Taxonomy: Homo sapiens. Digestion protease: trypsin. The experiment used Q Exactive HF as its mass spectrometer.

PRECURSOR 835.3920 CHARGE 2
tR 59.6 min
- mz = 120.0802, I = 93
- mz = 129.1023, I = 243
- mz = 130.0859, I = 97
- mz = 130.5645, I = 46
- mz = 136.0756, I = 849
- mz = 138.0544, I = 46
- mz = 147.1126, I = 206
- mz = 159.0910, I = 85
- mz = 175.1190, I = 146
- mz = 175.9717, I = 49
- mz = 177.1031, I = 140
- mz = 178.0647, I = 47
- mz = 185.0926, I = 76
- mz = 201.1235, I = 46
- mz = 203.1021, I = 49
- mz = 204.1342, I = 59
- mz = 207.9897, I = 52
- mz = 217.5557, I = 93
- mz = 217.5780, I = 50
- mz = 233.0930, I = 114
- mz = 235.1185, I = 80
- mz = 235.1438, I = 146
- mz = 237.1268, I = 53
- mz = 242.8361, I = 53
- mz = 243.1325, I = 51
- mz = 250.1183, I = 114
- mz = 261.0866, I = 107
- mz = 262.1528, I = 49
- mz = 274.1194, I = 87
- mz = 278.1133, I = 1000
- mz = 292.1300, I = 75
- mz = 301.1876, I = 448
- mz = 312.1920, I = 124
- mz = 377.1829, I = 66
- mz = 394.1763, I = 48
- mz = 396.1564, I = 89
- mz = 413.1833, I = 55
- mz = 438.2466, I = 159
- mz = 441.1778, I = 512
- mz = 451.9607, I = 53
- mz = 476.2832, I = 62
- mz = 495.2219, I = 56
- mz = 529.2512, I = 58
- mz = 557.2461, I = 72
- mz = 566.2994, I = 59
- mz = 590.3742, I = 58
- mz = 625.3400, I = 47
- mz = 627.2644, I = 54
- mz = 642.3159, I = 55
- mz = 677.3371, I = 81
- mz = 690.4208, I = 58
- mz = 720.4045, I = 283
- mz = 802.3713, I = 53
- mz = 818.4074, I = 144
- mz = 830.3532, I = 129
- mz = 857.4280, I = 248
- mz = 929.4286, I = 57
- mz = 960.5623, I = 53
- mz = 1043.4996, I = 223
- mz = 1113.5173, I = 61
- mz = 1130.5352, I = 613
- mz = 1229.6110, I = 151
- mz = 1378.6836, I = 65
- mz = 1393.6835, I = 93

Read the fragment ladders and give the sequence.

From precursor m/z 835.3920 and charge 2+, the neutral mass comes to 1668.769 Da.

We read the y series from the C-terminus, starting from water plus a proton (19.018):
y1 147.1126: +128.0948 = K
y2 204.1342: +57.0216 = G
y3 301.1876: +97.0534 = P
y4 438.2466: +137.0590 = H
y5 566.2994: +128.0528 = Q
y7 857.4280: +291.1286 = maybe Q + Y; order not shown
y8 1043.4996: +186.0716 = W
y9 1130.5352: +87.0356 = S
y10 1229.6110: +99.0758 = V
What remains between the final y ion and the whole peptide (MH+)? 440.17 = a stretch that the mass alone does not identify

Starting from a proton (1.007), the b series reads from the N-terminus:
b2 278.1133: +277.1060 = maybe N + Y; order not shown
b3 441.1778: +163.0645 = Y

These singly charged ions give only part of the sequence: {277.1060}YVSW{291.1286}QHPGK.

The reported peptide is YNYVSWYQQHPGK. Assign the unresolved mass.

277.1060 = YN (calculated 277.106)
291.1286 = YQ (calculated 291.122)
The peptide's calculated mass is 1668.768 Da.

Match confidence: firm
Peak labels: 129.1023 (y1-H2O), 130.0859 (y1-NH3), 136.0756 (immonium Y), 147.1126 (y1), 159.0910 (immonium W), 204.1342 (y2), 235.1185 (internal-HP), 250.1183 (a2), 261.0866 (b2-NH3), 274.1194 (internal-SW), 278.1133 (b2), 292.1300 (internal-YQ), 301.1876 (y3), 377.1829 (internal-NYV), 413.1833 (a3), 438.2466 (y4), 441.1778 (b3), 557.2461 (internal-YQQH), 566.2994 (y5), 677.3371 (y6-NH3), 857.4280 (y7), 1043.4996 (y8), 1113.5173 (y9-NH3), 1130.5352 (y9), 1229.6110 (y10)